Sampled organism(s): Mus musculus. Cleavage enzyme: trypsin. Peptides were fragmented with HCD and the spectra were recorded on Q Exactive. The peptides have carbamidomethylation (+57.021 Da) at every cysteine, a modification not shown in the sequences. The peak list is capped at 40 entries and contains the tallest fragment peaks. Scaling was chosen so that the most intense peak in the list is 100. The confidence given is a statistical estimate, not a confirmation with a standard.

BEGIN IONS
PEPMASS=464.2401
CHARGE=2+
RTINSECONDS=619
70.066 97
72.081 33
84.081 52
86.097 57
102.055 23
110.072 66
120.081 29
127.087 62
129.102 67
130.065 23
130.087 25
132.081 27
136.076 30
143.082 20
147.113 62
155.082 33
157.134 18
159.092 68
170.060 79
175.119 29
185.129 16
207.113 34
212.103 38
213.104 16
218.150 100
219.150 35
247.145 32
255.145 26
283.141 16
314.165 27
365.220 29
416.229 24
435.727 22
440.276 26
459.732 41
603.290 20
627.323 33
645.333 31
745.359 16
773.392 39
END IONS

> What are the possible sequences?
GPGATQSGPR [almost certain, 99%]

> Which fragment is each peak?
70.066 imm(P) | 127.087 a2 | 155.082 b2 | 175.119 y1 | 212.103 b3 | 255.145 y2-NH3 | 283.141 b4 | 314.165 y6-H2O++ | 416.229 y4 | 435.727 y9++ | 627.323 y6-H2O | 645.333 y6 | 773.392 y8

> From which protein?
Protein bassoon (Bsn, O88737), residues 266 to 275.

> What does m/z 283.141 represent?
The ion observed at m/z 283.141 is b4. It represents the first 4 residues (GPGA), charge 1+.

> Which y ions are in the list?
y1, y4, y6, y8 and y9.